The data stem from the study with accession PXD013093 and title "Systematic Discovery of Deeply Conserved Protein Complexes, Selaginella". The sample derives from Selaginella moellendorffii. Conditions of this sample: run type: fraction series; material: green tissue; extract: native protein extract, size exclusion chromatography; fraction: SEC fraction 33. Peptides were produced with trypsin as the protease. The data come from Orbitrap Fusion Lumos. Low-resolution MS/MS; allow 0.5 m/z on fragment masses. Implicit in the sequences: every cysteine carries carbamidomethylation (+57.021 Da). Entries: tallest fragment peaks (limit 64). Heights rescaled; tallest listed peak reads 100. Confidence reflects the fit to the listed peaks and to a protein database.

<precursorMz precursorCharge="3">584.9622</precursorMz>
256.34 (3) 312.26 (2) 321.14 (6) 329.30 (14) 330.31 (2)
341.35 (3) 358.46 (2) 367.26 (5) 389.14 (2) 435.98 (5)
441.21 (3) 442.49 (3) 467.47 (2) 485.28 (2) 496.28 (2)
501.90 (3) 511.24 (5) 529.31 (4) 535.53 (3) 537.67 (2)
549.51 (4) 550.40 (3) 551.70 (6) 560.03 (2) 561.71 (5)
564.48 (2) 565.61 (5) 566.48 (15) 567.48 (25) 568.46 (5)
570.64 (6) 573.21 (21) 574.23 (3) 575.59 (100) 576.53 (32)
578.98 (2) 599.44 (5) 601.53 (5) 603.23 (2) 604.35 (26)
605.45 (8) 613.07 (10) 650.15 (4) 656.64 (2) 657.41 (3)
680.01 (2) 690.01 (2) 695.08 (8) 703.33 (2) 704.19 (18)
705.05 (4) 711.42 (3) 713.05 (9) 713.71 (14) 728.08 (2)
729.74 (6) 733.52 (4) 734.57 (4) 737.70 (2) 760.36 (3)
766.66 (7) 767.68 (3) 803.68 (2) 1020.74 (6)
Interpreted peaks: 575.59 = y11(2+) | 604.35 = b5 | 704.19 = b13-H2O(2+) | 566.48 = y11-H2O(2+) | 329.30 = y3 | 613.07 = b11(2+) | 713.05 = b13(2+) | 605.45 = b5 13C | 529.31 = y5 | 733.52 = y7 | 442.49 = y4
Best match: KDW[Trp->Kynurenin]GIPGDFFGSLPGR
Est. probability: 0.35
Alternative assignments: none close
Precursor neutral mass: 1751.865 Da